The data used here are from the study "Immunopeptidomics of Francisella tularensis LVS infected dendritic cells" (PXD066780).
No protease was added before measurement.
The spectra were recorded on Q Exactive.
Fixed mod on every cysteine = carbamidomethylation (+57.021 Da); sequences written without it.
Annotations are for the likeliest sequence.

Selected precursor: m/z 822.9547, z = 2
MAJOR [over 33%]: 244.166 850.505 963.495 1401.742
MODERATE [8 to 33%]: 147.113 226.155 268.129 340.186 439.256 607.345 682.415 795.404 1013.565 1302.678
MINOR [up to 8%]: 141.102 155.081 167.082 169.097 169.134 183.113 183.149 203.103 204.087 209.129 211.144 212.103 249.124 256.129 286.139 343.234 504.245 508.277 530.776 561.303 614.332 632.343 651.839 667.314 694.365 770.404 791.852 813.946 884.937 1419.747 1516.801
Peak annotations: 147.113 (y1 +K), 244.166 (y2 +P), 343.234 (y3 +V), 682.415 (y6 +PLE), 850.505 (y8 +PA), 1013.565 (y9 +Y), 1419.747 (y13), 1516.801 (y14 +P), 226.155 (b2 +KP), 561.303 (b5 +STF), 632.343 (b6 +A), 795.404 (b7 +Y), 963.495 (b9 +PA), 530.776 (b10(2+) +P), 1302.678 (b12 +LE), 651.839 (b12(2+)), 1401.742 (b13 +V), 209.129 (b2-17), 614.332 (b6-18), 813.946 (p-18(2+)), 141.102 (internal-PA-28), 169.097 (internal-PA), 183.149 (internal-PL-28), 211.144 (internal-PL), 249.124 (internal-TF), 268.129 (internal-PST-18), 286.139 (internal-PST), 340.186 (internal-PLE), 439.256 (internal-PLEV), 504.245 (internal-PSTFA), 508.277 (internal-PAPLE), 607.345 (internal-PAPLEV)
Proposed peptides:
1. KPSTFAYPAPLEVPK, probability 0.99
PTMs: none
Chemical formula: C79H121N17O21
Theoretical neutral mass: 1643.8923 Da
Intensity explained: 90%
Bond coverage: 10 of 14
Taxon: Mus musculus